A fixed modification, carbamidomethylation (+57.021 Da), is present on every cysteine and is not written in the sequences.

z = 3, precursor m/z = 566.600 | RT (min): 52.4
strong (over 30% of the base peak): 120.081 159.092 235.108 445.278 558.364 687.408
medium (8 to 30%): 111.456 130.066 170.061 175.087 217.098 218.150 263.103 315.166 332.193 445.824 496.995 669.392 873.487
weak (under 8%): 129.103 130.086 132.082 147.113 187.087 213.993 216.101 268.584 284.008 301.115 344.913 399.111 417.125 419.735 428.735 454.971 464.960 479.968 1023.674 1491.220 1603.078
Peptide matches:
#1 DFFDNGEWEILNAK [99%]
PTMs: none; Share of listed intensity explained: 72%; Organism: Homo sapiens; Measured neutral mass: 1696.778 Da; Order not shown by the fragments: D1-F2, F3-E7
Annotated peaks: 120.081 imm(F), 129.103 y1-H2O, 130.086 y1-NH3, 147.113 y1, 159.092 imm(W), 218.150 y2, 235.108 a2, 263.103 b2, 301.115 NGE internal, 315.166 y3-NH3, 332.193 y3, 428.735 y7-NH3(2+), 445.278 y4, 558.364 y5, 669.392 y6-H2O, 687.408 y6, 873.487 y7

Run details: The sample under study is from Homo sapiens. Digestion protease: trypsin. Fragmentation was carried out by HCD.